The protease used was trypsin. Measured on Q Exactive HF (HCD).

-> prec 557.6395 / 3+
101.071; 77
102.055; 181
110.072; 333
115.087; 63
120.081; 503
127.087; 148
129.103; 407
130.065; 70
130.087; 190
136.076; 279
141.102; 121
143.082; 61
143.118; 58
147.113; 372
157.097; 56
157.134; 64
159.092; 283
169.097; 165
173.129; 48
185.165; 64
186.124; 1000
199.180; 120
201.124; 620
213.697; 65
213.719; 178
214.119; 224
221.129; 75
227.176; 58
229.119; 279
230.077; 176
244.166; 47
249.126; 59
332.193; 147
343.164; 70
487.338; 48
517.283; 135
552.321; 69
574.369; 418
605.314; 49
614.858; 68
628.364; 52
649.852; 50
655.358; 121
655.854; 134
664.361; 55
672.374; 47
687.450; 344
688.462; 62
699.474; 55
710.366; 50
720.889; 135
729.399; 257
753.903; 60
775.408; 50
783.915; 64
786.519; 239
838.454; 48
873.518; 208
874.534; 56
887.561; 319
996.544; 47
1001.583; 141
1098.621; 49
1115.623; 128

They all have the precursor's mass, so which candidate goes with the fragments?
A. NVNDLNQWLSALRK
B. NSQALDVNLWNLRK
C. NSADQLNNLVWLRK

(A)
Match counts for b and y ions: 11 for A, 1 for B and 1 for C.

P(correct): 99%
Assignments:
m/z 186.124: a2+
m/z 574.369: y5+
m/z 129.103: y1-H2O+
m/z 147.113: y1+
m/z 687.450: y6+
m/z 159.092: Imm-W
m/z 729.399: y12++
m/z 214.119: b2+
m/z 873.518: y7+
m/z 130.087: y1-NH3+
m/z 1001.583: y8+
m/z 720.889: y12-NH3++
m/z 1115.623: y9+
m/z 101.071: Imm-Q
m/z 343.164: internal NDL
m/z 614.858: y10++
m/z 753.903: b13-H2O++
m/z 1098.621: y9-NH3+
m/z 487.338: y4+
m/z 672.374: y11++